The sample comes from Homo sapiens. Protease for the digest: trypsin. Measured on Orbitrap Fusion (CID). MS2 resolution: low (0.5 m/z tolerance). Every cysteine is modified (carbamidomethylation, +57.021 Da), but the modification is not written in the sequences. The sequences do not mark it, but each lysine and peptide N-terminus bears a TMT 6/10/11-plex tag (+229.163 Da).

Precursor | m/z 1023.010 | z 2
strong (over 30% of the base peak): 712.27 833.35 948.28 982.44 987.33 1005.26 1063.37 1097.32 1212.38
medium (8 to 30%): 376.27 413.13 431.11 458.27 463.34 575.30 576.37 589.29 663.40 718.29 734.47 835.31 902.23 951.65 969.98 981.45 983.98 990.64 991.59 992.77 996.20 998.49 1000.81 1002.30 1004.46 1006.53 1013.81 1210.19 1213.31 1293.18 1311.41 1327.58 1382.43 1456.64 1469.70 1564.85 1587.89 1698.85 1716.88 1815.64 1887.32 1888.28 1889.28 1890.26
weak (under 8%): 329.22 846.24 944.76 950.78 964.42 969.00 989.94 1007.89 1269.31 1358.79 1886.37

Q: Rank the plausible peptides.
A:
* VEMEDDDFTASLSK [99%]

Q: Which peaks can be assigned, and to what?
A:
329.22: b1
376.27: y1
458.27: b2
463.34: y2
576.37: y3
589.29: b3
663.40: y4
718.29: b4
734.47: y5
833.35: b5
835.31: y6
948.28: b6
964.42: y7-H2O
982.44: y7
1013.81: precursor-H2O(2+)
1063.37: b7
1097.32: y8
1210.19: b8
1212.38: y9
1213.31: y9+i
1311.41: b9
1327.58: y10
1382.43: b10
1456.64: y11
1469.70: b11
1587.89: y12
1716.88: y13

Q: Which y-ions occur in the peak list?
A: y1, y2, y3, y4, y5, y6, y7, y8, y9, y10, y11, y12 and y13.